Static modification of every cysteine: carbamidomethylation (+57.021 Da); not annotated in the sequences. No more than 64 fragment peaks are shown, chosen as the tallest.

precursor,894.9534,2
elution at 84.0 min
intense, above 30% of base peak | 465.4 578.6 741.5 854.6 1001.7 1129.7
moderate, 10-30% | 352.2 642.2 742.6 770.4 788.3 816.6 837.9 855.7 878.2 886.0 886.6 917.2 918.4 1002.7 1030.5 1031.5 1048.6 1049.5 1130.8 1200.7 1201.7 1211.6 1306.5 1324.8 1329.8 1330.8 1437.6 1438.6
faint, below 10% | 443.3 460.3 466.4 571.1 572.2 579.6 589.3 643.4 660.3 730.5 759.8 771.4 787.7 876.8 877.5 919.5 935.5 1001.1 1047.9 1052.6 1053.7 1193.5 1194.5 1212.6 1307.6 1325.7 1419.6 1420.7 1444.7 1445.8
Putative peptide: WGTDEAQFIYILGNR[+6.0201]
How sure: near certain, 99%
Close rivals: none
Mods: a heavy SILAC label on R15; Chemical formula: C76[13C]6H119N21O24; Precursor mass error: -0.9 ppm; Intensity explained: 81%; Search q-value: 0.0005; Measured neutral mass: 1787.892 Da
Assigned peaks: y3 +GNR[+6.0201] at 352.2, y4 +L at 465.4, y5 +I at 578.6, y6 +Y at 741.5, y7 +I at 854.6, y8 +F at 1001.7, y9 +Q at 1129.7, y10 +A at 1200.7, y11 +E at 1329.8, y12 +D at 1444.7, b4 at 460.3, b5 +E at 589.3, b6 +A at 660.3, b7 +Q at 788.3, b8 +F at 935.5, b9 +I at 1048.6, b10 +Y at 1211.6, b11 +I at 1324.8, b12 +L at 1437.6, b5-H2O at 571.1, b6-H2O at 642.2, b7-H2O at 770.4, b8-NH3 at 918.4, b9-H2O at 1030.5, b10-H2O at 1193.5, b12-H2O at 1419.6, b12-NH3 at 1420.7, p-H2O^2+ at 886.0, y4 13C at 466.4, y5 13C at 579.6, b6-H2O 13C at 643.4, y6 13C at 742.6, y7 13C at 855.7, b8-NH3 13C at 919.5, y8 13C at 1002.7, b9 13C at 1049.5, y9 13C at 1130.8, y10 13C at 1201.7, b10 13C at 1212.6, b11 13C at 1325.7, y11 13C at 1330.8, b12 13C at 1438.6, y12 13C at 1445.8

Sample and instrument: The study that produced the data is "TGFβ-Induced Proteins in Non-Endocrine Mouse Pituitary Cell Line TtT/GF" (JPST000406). This sample is of Mus musculus origin. Sample conditions: strain: TtT/GF; material: cultured cells; silac mix: vehicle (light) and SB431542 TGFβ receptor I inhibitor (heavy); fraction: fraction 4. The protein sample was treated with trypsin for digestion. Spectra from LTQ Orbitrap. Expect fragment mass errors of up to 0.5 m/z.